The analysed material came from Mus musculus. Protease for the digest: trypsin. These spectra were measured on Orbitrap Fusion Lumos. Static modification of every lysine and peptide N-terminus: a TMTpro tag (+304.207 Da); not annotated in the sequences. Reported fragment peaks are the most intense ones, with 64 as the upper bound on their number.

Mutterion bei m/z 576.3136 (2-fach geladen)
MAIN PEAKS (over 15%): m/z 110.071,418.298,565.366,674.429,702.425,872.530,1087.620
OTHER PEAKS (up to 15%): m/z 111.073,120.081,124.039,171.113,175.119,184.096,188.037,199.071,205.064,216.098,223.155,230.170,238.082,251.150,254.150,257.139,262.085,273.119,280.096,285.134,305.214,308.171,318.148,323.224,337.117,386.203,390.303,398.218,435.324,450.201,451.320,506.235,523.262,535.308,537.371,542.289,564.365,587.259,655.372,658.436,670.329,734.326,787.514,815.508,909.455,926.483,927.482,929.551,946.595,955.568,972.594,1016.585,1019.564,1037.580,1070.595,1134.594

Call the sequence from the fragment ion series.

The precursor sits at m/z 576.3136 with charge 2+, so the neutral mass is 1150.613 Da.

y series read C-terminus first; origin at water plus a proton (19.018):
y2 280.096: +261.078 = a gap consistent with M(+15.99) + N
y3 337.117: +57.021 = G
y4 450.201: +113.084 = L/I
y5 587.259: +137.058 = H
y6 734.326: +147.067 = F
The last y ion falls 417.29 short of MH+, which corresponds to L/I with the terminal +304.21

b fragments, read from the N-terminus, starting with one proton (1.007):
b1 418.298: +417.291 = L/I with the terminal +304.21
b2 565.366: +147.068 = F
b3 702.425: +137.059 = H
b4 815.508: +113.083 = L/I
b5 872.530: +57.022 = G
b6 1019.564: +147.034 = M(+15.99)
From the last b ion to the whole peptide (MH+ - H2O): 114.05 = N

Answer: the peptide is LFHLGM[Oxidation]N, with calculated mass 1150.613 Da. The steps do not tell L from I, so the letters chosen there are not shown by the ladders.

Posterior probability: 99%
Fragment ions:
280.096	y2 +M[Oxidation]N
337.117	y3 +G
450.201	y4 +L
587.259	y5 +H
734.326	y6 +F
418.298	b1 +L
565.366	b2 +F
702.425	b3 +H
815.508	b4 +L
872.530	b5 +G
1019.564	b6 +M[Oxidation]
216.098	y2-CH4SO
262.085	y2-H2O
273.119	y3-CH4SO
386.203	y4-CH4SO
523.262	y5-CH4SO
670.329	y6-CH4SO
955.568	b6-CH4SO
390.303	a1
537.371	a2
674.429	a3
787.514	a4
171.113	int. LG
205.064	int. GM[Oxidation]
223.155	int. HL-CO
251.150	int. HL
257.139	int. FH-CO
285.134	int. FH
308.171	int. HLG
318.148	int. LGM[Oxidation]
398.218	int. FHL
110.071	imm H
120.081	imm F
305.214	intact tag
111.073	imm H isotope